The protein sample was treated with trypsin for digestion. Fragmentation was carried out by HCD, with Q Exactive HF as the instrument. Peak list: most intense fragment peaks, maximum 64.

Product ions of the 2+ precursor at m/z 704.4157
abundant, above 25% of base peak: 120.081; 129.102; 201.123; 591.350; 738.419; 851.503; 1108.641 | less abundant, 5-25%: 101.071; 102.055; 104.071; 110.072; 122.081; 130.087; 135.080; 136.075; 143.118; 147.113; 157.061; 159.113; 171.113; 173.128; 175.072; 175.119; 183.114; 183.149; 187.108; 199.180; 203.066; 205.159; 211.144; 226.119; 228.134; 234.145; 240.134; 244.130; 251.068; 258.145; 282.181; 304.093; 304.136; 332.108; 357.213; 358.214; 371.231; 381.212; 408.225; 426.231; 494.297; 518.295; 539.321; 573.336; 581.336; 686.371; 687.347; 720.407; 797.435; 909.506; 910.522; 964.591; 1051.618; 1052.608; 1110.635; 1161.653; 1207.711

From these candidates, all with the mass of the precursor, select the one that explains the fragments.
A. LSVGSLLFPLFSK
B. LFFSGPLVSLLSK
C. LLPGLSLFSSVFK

A fits best. The matched b and y ions number 13 for A, 3 for B and 1 for C.

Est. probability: 99%
Interpreted peaks: F immonium 120.081 | y1-H2O 129.102 | y1-NH3 130.087 | y1 147.113 | internal SV-CO 159.113 | a2 173.128 | b2-H2O 183.114 | internal PL-CO 183.149 | internal SV 187.108 | b2 201.123 | internal PL 211.144 | internal SVG-H2O 226.119 | y2 234.145 | internal GSL-H2O 240.134 | internal SVG 244.130 | internal GSL 258.145 | b3-H2O 282.181 | b4 357.213 | internal LFP 358.214 | internal GSLL 371.231 | y3 381.212 | b5-H2O 426.231 | y4 494.297 | b6-H2O 539.321 | y5-H2O 573.336 | y5 591.350 | y6-H2O 720.407 | y6 738.419 | y7 851.503 | y8 964.591 | y9 1051.618 | y10 1108.641 | y11 1207.711